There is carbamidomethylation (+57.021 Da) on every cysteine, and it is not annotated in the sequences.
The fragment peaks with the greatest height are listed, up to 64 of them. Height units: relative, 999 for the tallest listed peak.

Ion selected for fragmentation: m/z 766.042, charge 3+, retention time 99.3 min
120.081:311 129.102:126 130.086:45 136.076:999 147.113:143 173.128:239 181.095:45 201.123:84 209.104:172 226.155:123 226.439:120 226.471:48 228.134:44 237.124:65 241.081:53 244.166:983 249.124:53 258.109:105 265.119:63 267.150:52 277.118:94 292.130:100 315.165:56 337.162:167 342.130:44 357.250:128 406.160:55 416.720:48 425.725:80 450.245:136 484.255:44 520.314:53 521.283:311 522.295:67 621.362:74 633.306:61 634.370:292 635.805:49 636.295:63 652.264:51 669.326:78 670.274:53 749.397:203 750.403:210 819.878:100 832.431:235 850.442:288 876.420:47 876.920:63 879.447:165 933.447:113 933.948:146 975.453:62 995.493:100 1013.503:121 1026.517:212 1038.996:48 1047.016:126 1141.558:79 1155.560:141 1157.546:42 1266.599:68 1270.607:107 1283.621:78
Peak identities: 120.081 is imm F | 129.102 is y1-H2O | 130.086 is y1-NH3 | 136.076 is imm Y | 147.113 is y1 | 209.104 is b2 | 226.155 is y2-H2O | 237.124 is TY-CO internal | 244.166 is y2 | 249.124 is EF-CO internal | 258.109 is QE internal | 265.119 is TY internal | 277.118 is EF internal | 292.130 is YQ internal | 337.162 is b3 | 357.250 is y3 | 406.160 is EFE internal | 416.720 is b8-H2O(2+) | 425.725 is b8(2+) | 450.245 is b4 | 520.314 is y4 | 521.283 is b5 | 621.362 is y5 | 633.306 is y10-H2O(2+) | 634.370 is b6 | 635.805 is b11(2+) | 749.397 is b7 | 750.403 is y6 | 832.431 is b8-H2O | 850.442 is b8 | 879.447 is y7 | 995.493 is b9-H2O | 1013.503 is b9 | 1026.517 is y8 | 1141.558 is b10 | 1155.560 is y9 | 1266.599 is y10-NH3 | 1270.607 is b11 | 1283.621 is y10
Sequence: AHQLAIDTYQEFEETYIPK (very high, 99%)
Calculated monoisotopic mass: 2295.1059 Da; Matched intensity: 78%; Order not fixed by the main ion series: A1-H2

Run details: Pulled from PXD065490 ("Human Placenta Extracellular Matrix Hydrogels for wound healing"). The sample comes from Homo sapiens. Recorded for this sample: material: decellularized placental extracellular matrix. For digestion, trypsin was used. What were the spectra measured on? Orbitrap Exploris 480.